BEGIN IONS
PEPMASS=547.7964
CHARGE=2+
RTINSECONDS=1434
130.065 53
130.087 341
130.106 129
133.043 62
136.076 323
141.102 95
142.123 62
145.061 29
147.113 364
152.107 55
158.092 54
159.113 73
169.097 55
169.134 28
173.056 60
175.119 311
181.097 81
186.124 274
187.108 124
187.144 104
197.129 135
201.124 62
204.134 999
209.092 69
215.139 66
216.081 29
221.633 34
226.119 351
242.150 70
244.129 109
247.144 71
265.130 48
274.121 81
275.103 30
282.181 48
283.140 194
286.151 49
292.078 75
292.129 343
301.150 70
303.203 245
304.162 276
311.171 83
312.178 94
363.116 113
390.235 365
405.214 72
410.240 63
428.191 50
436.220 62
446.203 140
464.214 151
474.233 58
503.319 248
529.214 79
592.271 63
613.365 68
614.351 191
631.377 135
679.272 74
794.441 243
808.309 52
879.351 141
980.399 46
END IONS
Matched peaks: 204.134 -> y2+ | 390.235 -> y4+ | 147.113 -> y1+ | 292.129 -> int YQ | 130.087 -> y1-NH3+ | 136.076 -> imm(Y) | 186.124 -> y2-H2O+ | 503.319 -> y5+ | 303.203 -> y3+ | 794.441 -> y7+ | 283.140 -> b3-H2O+ | 614.351 -> y6-NH3+ | 464.214 -> b4+ | 446.203 -> b4-H2O+ | 631.377 -> y6+ | 187.108 -> y2-NH3+ | 244.129 -> int DK | 405.214 -> int YQL | 242.150 -> int QL | 301.150 -> b3+ | 613.365 -> y6-H2O+ | 592.271 -> b5+ | 436.220 -> a4+ | 201.124 -> int LS | 173.056 -> b2+ | 145.061 -> a2+
Best hit: GDKYQLSVGK
Conf.: almost certain, 99%
PTMs: none
Formula: C48H79N13O16
Error: +1.3 ppm
Intensity explained: 61%
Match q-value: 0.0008
Taxon: Equus caballus
Precursor neutral mass: 1093.578 Da
Residues the ladder does not order: G1-D2

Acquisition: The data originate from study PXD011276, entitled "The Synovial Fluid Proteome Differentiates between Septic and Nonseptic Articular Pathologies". Sample species: Equus caballus. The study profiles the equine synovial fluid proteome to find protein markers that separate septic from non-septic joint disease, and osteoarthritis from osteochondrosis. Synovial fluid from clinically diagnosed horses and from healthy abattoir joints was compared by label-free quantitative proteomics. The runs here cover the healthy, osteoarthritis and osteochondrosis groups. Peptides were generated by digestion with trypsin. Analysis was carried out on Q Exactive.